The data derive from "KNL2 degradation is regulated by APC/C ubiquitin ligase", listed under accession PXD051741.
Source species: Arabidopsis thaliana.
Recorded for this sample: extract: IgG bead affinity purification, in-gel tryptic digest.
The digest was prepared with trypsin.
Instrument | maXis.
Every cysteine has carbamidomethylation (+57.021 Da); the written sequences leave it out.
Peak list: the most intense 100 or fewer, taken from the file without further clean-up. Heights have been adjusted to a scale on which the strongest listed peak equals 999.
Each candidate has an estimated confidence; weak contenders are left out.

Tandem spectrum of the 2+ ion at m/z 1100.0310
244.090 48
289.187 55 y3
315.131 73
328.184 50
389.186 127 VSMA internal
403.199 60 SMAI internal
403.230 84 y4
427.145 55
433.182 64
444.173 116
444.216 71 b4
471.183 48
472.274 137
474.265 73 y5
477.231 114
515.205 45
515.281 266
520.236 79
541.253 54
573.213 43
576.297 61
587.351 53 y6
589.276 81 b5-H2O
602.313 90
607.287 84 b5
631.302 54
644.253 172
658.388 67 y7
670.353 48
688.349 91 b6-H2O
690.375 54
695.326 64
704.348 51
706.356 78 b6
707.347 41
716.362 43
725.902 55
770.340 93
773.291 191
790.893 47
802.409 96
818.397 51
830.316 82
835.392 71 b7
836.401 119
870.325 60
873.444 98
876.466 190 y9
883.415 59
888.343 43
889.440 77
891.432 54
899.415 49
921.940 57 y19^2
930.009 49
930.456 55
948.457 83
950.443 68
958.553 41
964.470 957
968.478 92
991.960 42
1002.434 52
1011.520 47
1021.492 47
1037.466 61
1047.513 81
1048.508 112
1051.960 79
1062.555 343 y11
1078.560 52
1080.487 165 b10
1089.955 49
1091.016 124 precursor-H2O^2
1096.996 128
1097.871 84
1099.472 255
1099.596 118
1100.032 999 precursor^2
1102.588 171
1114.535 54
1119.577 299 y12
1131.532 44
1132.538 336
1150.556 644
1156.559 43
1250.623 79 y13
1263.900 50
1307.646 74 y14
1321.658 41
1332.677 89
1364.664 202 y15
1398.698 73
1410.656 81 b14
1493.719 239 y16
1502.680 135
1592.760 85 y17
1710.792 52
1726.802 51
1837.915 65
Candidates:
  GIWSYVEGGMGSVSMAIANAAK: near certain
Modified residues: none; Calculated monoisotopic mass: 2198.0500 Da; Mass error: -1.2 ppm; Matched intensity: 35%; Backbone bonds with an ion: 16 of 21; Precursor neutral mass: 2198.047 Da; Residues the ladder does not order: G1-W3, S12-V13, A20-K22